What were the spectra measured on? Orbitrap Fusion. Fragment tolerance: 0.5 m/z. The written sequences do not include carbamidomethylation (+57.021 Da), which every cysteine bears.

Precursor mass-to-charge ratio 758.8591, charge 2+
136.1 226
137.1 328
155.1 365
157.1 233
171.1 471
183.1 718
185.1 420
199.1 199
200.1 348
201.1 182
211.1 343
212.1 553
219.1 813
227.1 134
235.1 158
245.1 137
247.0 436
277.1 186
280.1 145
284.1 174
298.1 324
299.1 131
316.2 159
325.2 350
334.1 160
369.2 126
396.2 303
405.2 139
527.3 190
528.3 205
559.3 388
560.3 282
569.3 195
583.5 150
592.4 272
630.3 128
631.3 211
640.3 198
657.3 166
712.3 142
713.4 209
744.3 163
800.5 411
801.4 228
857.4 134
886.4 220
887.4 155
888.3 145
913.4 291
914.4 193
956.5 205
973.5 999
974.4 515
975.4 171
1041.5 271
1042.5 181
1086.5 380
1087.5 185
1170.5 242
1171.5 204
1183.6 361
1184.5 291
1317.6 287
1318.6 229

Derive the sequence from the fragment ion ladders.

For precursor m/z 758.8591 and charge 2+: neutral mass 1515.704 Da.

The y-ion series, read from the C-terminus, with a start of 19.018 (water plus a proton):
y? 155.1: +136.1 = a stretch that the mass alone does not identify
y? 212.1: +57.0 = G
y? 325.2: +113.1 = L/I
y? 396.2: +71.0 = A
y? 527.3: +131.1 = M
y? 886.4: +359.1 = a stretch that the mass alone does not identify
y? 973.5: +87.1 = S
y? 1086.5: +113.0 = L/I
y? 1183.6: +97.1 = P
Remainder from the last y ion to MH+: 333.1 = possibly F + W, or M(+15.99) + W (order not shown)

b ladder, starting at 1.007 for a proton, read from the N-terminus:
b2 247.0: +246.0 = possibly D + M, or F + V, or M(+15.99) + V (order not shown)
b3 334.1: +87.1 = S
b? 631.3: +297.2 = possibly C(+57.02) + H (order not shown)

What the steps support is {246.0}SPLS{359.1}MALG{136.1}; they leave the rest open. L is written for L/I.

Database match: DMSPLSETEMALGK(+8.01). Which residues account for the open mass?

DM accounts for the 246.0 gap (calc. 246.067).
ETE accounts for the 359.1 gap (calc. 359.133).
K(+8.01) accounts for the 136.1 gap (calc. 136.109).
Total: 1515.704 Da calculated, 1515.704 Da from the precursor.

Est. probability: 99%
Annotated peaks: y1-18 = 137.1; y1 = 155.1; y2 = 212.1; a2 = 219.1; b2 = 247.0; y3 = 325.2; b3 = 334.1; y4 = 396.2; y5 = 527.3; y11-18^2 = 583.5; y11^2 = 592.4; b6 = 631.3; y8 = 886.4; y8 iso1 = 887.4; y9 = 973.5; y9 iso1 = 974.4; y10 = 1086.5; y10 iso1 = 1087.5; y11 = 1183.6; y11 iso1 = 1184.5